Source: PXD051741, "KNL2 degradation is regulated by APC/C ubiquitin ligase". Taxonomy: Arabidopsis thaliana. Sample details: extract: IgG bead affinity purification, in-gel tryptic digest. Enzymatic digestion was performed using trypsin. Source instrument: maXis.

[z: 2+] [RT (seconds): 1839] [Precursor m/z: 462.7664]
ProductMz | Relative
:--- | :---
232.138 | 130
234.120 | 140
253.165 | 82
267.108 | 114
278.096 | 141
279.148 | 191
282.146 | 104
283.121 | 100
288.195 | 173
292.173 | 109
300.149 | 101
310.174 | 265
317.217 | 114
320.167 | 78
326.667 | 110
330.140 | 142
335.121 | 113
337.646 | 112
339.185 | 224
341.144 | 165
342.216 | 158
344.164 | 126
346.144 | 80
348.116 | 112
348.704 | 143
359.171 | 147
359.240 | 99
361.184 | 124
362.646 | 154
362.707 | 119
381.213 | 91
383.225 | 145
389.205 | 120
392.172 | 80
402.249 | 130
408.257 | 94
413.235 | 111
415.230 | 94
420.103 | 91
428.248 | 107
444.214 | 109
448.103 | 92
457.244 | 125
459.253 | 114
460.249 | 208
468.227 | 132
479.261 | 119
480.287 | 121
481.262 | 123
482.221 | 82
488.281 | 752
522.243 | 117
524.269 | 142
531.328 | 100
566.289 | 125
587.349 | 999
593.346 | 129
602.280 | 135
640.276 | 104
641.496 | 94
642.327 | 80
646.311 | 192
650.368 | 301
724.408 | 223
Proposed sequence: SLHVEIAR (strong)
Theoretical neutral mass: 923.5189 Da; Precursor mass error: -0.7 ppm; Cleavages seen: 4 of 7; Neutral mass: 923.518 Da; Peptide ends: one end was not made by the enzyme
Assigned peaks:
y3	359.240
y4	488.281
y5	587.349
y6	724.408
y6²⁺	362.707
b5	566.289
y3-NH3	342.216
b3-H2O	320.167
int VEIA	413.235
int LHVE	479.261